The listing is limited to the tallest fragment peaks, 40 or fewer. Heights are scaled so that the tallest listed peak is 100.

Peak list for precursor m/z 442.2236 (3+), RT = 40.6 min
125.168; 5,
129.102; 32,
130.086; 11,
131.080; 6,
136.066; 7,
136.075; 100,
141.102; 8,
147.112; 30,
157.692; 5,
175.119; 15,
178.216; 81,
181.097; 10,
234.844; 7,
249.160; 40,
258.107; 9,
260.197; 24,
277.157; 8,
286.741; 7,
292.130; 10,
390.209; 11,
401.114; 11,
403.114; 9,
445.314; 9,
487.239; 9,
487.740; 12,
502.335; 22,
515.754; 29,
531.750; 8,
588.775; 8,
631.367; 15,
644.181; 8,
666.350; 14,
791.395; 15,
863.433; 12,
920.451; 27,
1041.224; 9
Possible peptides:
* LYQEC[Carbamidomethyl]EK[GG]LK, 0.99
Elemental formula: C57H93N15O19S; Explained intensity: 58%; Bond coverage: 7 of 8; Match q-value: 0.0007; Order taken from the database: L1-Y2
Fragment assignments:
y1+: 147.112
y2+: 260.197
y3+: 502.335
y4+: 631.367
y5+: 791.395
y6+: 920.451
b2+: 277.157
y1-H2O+: 129.102
y1-NH3+: 130.086
y7-H2O++: 515.754
a2+: 249.160
internal-QE: 258.107
internal-YQ: 292.130
immonium Y: 136.075

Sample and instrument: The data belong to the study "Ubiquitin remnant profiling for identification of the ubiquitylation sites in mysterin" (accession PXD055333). Taxon: Homo sapiens. Sample details: strain: HEK293T; material: cells; genotype: mysterin RING finger mutant (H4014N) overexpression; extract: K-ε-GG ubiquitin remnant peptide enrichment. The sample was digested using trypsin. Run on Orbitrap Fusion Lumos, fragmented with HCD.